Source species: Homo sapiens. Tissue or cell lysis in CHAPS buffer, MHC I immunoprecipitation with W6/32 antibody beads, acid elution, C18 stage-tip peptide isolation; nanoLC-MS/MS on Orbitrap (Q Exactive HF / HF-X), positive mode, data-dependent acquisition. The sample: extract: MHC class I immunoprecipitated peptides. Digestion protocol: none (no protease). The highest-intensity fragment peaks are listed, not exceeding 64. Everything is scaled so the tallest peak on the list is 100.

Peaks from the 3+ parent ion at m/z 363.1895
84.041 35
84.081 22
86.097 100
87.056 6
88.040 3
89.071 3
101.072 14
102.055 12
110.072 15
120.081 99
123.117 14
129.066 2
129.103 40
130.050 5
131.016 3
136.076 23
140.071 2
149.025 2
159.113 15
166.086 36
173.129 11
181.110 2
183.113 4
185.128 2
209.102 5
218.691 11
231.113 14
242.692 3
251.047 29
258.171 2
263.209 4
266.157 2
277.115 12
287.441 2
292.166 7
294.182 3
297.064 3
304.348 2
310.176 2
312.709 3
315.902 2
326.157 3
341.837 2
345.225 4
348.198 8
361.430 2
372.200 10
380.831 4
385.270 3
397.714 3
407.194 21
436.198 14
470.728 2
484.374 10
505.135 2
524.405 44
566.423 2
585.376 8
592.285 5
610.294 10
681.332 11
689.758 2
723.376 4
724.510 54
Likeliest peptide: KHSQEIAQF - 0.98
Theoretical neutral mass: 1086.5458 Da
Intensity explained: 42%
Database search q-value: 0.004
Protein: Golgin subfamily A member 3 (GOLGA3, Q08378)
Position in protein: 1246-1254
Species: Homo sapiens
Residues the ladder does not order: K1-H2, S3-E5
Fragment assignments: 84.081: immonium K-NH3 | 86.097: immonium L/I | 101.072: immonium Q | 102.055: immonium E | 110.072: immonium H | 120.081: immonium F | 166.086: y1 | 266.157: b2 | 277.115: y2-NH3 | 397.714: b7^2 | 592.285: b5-H2O | 610.294: b5 | 723.376: b6